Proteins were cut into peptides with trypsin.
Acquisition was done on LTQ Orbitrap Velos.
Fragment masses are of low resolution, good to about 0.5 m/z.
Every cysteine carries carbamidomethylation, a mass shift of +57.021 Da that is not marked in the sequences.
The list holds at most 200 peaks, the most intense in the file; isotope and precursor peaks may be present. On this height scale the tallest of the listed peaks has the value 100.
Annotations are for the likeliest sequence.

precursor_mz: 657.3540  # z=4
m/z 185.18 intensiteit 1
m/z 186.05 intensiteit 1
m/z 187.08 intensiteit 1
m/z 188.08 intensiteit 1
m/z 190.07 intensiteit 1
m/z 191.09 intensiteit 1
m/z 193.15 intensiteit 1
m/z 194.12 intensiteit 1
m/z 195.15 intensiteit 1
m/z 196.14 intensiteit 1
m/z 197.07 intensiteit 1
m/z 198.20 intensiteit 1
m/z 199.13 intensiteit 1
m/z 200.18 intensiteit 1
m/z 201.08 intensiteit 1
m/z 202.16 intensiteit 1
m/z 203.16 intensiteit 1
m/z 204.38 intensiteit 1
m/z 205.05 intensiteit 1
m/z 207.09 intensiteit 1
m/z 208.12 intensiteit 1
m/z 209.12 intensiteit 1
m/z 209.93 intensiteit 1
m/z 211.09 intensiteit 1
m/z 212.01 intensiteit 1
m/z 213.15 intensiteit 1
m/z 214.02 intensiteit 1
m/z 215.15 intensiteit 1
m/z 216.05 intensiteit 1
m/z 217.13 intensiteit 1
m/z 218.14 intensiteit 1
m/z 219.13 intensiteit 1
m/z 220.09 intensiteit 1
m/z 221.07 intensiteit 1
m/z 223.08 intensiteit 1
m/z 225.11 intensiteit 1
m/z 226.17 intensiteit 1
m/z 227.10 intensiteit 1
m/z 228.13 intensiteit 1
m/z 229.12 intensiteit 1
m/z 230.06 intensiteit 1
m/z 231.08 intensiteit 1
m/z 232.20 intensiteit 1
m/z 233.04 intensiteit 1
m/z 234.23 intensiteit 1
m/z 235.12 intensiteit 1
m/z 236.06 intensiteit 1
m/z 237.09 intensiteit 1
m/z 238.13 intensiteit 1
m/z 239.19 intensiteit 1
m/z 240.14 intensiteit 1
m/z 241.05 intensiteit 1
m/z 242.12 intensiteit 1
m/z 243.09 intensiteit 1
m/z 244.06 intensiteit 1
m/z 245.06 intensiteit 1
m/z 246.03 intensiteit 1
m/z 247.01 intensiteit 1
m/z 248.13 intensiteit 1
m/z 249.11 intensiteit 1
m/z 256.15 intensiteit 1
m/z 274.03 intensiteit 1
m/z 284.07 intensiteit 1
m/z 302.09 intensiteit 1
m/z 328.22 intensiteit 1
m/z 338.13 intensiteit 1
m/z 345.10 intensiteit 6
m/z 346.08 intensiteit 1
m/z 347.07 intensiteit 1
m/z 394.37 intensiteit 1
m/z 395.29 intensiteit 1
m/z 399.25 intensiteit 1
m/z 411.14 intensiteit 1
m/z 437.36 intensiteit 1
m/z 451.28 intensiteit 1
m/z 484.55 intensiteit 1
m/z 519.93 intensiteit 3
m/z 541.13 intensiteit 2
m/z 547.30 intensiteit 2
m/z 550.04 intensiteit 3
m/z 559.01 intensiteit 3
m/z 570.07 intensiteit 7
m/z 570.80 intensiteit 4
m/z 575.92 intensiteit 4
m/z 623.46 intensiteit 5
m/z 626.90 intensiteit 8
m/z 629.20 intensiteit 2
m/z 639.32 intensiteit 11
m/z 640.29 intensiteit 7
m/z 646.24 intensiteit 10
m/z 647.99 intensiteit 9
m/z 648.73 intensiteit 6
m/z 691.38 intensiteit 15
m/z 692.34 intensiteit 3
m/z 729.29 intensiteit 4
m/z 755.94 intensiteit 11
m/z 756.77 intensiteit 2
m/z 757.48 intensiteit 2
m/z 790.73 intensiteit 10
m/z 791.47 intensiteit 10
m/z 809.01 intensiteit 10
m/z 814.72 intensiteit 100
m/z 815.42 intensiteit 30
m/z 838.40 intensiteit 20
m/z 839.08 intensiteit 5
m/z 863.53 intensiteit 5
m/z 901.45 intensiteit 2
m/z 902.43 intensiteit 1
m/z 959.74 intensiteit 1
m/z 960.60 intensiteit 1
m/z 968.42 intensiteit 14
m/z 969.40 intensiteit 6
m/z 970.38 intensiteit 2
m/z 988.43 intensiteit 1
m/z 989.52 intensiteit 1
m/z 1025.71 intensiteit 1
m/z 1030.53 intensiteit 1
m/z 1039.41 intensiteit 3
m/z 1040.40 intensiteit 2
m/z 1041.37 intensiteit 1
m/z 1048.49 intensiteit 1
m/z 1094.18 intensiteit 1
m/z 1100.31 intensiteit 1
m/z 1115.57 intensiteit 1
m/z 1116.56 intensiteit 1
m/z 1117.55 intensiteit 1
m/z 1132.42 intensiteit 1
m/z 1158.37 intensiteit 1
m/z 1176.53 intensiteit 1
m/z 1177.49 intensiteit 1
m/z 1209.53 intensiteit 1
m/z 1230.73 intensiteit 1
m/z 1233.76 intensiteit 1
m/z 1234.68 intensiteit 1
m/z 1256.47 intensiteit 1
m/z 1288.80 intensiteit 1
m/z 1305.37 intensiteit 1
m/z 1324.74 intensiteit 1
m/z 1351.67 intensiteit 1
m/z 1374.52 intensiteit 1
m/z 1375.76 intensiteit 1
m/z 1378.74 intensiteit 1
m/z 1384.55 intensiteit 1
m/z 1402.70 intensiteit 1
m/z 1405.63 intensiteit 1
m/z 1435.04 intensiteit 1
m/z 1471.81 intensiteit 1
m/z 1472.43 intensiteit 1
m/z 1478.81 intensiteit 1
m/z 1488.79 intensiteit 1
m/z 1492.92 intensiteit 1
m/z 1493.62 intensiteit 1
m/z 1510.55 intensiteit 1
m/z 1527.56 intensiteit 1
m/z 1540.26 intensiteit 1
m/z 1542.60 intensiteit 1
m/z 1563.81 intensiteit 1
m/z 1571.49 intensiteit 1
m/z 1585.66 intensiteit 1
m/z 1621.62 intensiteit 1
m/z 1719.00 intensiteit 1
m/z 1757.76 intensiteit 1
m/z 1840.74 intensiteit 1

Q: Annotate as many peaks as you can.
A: y9²⁺ 519.93 | y11²⁺ 626.90 | y13²⁺ 755.94 | y15²⁺ 863.53 | y15³⁺ 575.92 | y17²⁺ 968.42 | y17³⁺ 646.24 | y19³⁺ 729.29 | y23³⁺ 838.40 | b9 901.45 | b11²⁺ 559.01 | b12²⁺ 623.46 | b7 or y12²⁺ 691.38 | y21³⁺ or b22³⁺ 791.47 | y22-H2O³⁺ or b23-H2O³⁺ 809.01 | y22³⁺ or b23³⁺ 814.72 | b9 iso1 902.43

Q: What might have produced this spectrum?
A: IAAGEK[Label:13C(6)15N(2)]IPLSQEEITLQGHAFEAR[Label:13C(6)15N(4)]
Est. probability: 0.99

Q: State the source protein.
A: Methylcrotonoyl-CoA carboxylase subunit alpha, mitochondrial (MCCC1, Q96RQ3), residues 362 to 385.

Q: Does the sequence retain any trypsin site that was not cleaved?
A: Zero.

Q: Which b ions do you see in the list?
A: b9, b11 and b12.